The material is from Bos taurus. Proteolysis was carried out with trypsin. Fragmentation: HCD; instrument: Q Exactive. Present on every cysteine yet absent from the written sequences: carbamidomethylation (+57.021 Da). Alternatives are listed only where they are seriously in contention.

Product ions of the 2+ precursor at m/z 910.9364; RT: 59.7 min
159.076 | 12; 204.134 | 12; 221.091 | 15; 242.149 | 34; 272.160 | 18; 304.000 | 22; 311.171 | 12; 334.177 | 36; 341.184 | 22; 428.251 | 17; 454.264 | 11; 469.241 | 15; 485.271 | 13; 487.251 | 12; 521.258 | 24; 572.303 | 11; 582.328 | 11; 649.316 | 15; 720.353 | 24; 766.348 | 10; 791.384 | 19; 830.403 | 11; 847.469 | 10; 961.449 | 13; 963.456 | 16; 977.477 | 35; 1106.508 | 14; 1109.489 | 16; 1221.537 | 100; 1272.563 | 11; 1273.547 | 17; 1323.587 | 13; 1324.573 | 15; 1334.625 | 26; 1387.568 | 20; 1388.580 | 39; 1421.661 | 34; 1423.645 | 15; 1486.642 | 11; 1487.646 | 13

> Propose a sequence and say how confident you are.
SALQSIN(+0.98)EWAAQTTDGK
How sure: 99%
Other possibilities: none found

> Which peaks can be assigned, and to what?
ion	m/z
b2	159.076
y2	204.134
int(LQ)	242.149
b3	272.160
b5-H2O	469.241
b5	487.251
y5	521.258
b6-H2O	582.328
y6	649.316
y7	720.353
y14-H2O²⁺	766.348
y8	791.384
y9	977.477
y10	1106.508
y11	1221.537
y12	1334.625
y13	1421.661

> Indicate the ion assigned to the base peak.
It is y11 at m/z 1221.537: the last 11 residues (NEWAAQTTDGK), charge 1+.

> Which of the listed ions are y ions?
y2, y5, y6, y7, y8, y9, y10, y11, y12 and y13.

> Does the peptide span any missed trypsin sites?
No missed cleavages.

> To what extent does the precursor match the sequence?
With a calculated m/z of 910.9367, the error comes to -0.3 ppm.